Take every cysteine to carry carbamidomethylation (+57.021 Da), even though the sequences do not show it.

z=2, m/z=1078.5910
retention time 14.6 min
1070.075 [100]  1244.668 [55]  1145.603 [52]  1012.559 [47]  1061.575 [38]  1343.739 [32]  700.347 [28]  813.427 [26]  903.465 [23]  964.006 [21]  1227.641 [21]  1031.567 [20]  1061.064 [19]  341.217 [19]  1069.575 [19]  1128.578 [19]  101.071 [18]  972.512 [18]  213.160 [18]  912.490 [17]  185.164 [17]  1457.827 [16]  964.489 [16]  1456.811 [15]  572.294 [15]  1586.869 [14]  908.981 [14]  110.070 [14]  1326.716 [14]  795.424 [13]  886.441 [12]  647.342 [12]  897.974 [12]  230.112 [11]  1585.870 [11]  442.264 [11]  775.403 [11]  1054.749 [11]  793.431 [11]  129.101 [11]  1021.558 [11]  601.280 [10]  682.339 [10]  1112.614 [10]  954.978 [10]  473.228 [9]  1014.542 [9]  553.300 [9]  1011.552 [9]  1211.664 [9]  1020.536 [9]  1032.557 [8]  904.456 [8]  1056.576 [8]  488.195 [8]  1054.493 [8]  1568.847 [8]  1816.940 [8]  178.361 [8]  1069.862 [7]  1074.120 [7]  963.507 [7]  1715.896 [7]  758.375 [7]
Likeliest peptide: VLQTEELVVNKQQRETKN 0.99
PTMs: none
Theoretical neutral mass: 2155.1597 Da
Mass error: +3.6 ppm
Explained intensity: 76%
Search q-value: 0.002
Protein match: Semenogelin-2 (SEMG2, Q02383)
Species: Homo sapiens
Precursor neutral mass: 2155.167 Da
Specificity: one end was not made by the enzyme
Order taken from the database: V1-L2, R14-E15, T16-K17
Matched peaks: 1070.075 = prec-NH3++, 1244.668 = y10, 1145.603 = y9, 1012.559 = b17++, 1343.739 = y11, 700.347 = b6, 813.427 = b7, 903.465 = y7, 964.006 = y16-NH3++, 1227.641 = y10-NH3, 1031.567 = y8, 341.217 = b3, 1069.575 = prec-H2O++, 1128.578 = y9-NH3, 101.071 = imm. Q, 972.512 = y16++, 213.160 = b2, 912.490 = b8, 185.164 = a2, 1457.827 = y12 13C, 1456.811 = y12, 1586.869 = y13 13C, 1326.716 = y11-NH3, 795.424 = b7-H2O, 886.441 = y7-NH3, 647.342 = y5, 897.974 = b15++, 230.112 = internal QT, 1585.870 = y13, 442.264 = b4, 775.403 = y6, 793.431 = y13++, 682.339 = b6-H2O, 473.228 = y4-H2O, 1014.542 = y8-NH3, 553.300 = b5-H2O, 1011.552 = b9, 1020.536 = y17-NH3++, 488.195 = internal QTEE, 1568.847 = y13-NH3, 963.507 = y16-H2O++, 758.375 = y6-NH3

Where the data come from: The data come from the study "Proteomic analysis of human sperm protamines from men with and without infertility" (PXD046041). The analysed material came from Homo sapiens. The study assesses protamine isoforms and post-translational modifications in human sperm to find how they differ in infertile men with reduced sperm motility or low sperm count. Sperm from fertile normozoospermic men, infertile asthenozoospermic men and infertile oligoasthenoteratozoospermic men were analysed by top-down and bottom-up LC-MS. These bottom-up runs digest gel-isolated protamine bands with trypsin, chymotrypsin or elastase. Conditions of this sample: material: sperm; extract: acid-extracted protamines, gel bands of protamine 1 and 2. Proteolysis was carried out with chymotrypsin. MS/MS acquired on Orbitrap Fusion Lumos.